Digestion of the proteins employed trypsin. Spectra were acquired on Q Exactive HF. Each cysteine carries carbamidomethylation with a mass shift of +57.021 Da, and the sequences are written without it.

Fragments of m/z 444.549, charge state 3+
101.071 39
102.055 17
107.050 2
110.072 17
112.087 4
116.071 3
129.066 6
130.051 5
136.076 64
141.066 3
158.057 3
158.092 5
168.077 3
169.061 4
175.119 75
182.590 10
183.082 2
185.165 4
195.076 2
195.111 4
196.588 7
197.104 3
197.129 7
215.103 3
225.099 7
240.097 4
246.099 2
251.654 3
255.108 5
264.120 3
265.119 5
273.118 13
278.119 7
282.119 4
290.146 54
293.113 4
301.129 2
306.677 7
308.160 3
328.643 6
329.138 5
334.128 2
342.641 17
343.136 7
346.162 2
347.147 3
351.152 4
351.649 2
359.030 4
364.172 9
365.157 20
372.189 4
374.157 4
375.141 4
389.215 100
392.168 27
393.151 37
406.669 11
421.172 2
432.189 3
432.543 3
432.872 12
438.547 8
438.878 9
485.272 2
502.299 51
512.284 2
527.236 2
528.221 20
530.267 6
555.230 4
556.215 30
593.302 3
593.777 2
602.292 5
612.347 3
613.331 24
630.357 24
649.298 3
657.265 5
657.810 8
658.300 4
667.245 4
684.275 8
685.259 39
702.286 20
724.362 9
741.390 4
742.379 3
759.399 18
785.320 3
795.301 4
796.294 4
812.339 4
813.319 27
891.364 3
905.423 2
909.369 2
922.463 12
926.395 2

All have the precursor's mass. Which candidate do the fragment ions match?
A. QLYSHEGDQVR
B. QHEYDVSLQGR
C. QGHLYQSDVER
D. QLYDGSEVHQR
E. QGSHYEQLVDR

Candidate E, QGSHYEQLVDR.

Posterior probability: 0.99
Peak labels: {"101.071": "a1", "102.055": "E immonium", "110.072": "H immonium", "112.087": "R-NH3 immonium", "136.076": "Y immonium", "158.092": "a2", "168.077": "b2-H2O", "169.061": "b2-NH3", "175.119": "y1", "195.111": "y3++", "196.588": "b4-H2O++", "197.104": "int(SH-CO)", "215.103": "int(VD)", "225.099": "int(SH)", "251.654": "y4++", "255.108": "b3-H2O", "265.119": "int(YE-CO)", "273.118": "b3", "278.119": "b5-H2O++", "282.119": "int(GSH)", "290.146": "y2", "293.113": "int(YE)", "301.129": "int(HY)", "306.677": "y5-H2O++", "342.641": "b6-H2O++", "343.136": "b6-NH3++", "351.649": "b6++", "372.189": "y3-NH3", "389.215": "y3", "392.168": "b4-H2O", "393.151": "b4-NH3", "406.669": "b7-H2O++", "421.172": "int(YEQ)", "438.547": "p-H2O+++", "438.878": "p-NH3+++", "485.272": "y4-NH3", "502.299": "y4", "530.267": "y8++", "555.230": "b5-H2O", "556.215": "b5-NH3", "593.777": "y10-NH3++", "602.292": "y10++", "612.347": "y5-H2O", "613.331": "y5-NH3", "630.357": "y5", "684.275": "b6-H2O", "685.259": "b6-NH3", "702.286": "b6", "741.390": "y6-H2O", "742.379": "y6-NH3", "759.399": "y6", "812.339": "b7-H2O", "813.319": "b7-NH3", "922.463": "y7", "926.395": "b8-NH3"}